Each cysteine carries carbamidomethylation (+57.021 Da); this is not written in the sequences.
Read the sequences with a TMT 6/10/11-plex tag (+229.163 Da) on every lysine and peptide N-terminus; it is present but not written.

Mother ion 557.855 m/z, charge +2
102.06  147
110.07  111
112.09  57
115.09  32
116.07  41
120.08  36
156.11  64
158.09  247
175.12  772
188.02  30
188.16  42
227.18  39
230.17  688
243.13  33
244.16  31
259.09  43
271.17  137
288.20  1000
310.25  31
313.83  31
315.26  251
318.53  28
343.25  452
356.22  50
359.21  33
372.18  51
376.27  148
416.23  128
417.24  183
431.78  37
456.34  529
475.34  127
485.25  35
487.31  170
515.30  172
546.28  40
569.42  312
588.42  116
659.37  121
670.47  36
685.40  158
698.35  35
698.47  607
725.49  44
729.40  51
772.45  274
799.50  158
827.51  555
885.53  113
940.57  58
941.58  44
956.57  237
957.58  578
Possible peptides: {"ILIEELR": "speculative", "LILEELR": "speculative", "LLLEELR": "speculative"}
Leucine and isoleucine cannot be told apart here.
Precursor neutral mass: 1113.695 Da
Ion assignments (best match): 102.06 imm E; 112.09 imm R-NH3; 158.09 y1-NH3; 175.12 y1; 227.18 int(LI); 230.17 whole tag; 243.13 int(IE); 259.09 int(EE); 271.17 y2-NH3; 288.20 y2; 315.26 a1; 343.25 b1; 356.22 int(LIE); 372.18 int(IEE); 417.24 y3; 456.34 b2; 546.28 y4; 569.42 b3; 659.37 y5; 670.47 a4; 698.47 b4; 772.45 y6; 827.51 b5

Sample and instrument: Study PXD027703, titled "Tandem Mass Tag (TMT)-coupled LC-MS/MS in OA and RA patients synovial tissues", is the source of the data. Species of origin: Homo sapiens. Recorded for this sample: run type: fraction series; material: synovial tissue; mixed groups: rheumatoid arthritis pools and osteoarthritis pools; extract: high pH reversed-phase peptide fraction. The peptides result from digestion with trypsin. Acquisition: HCD on Q Exactive.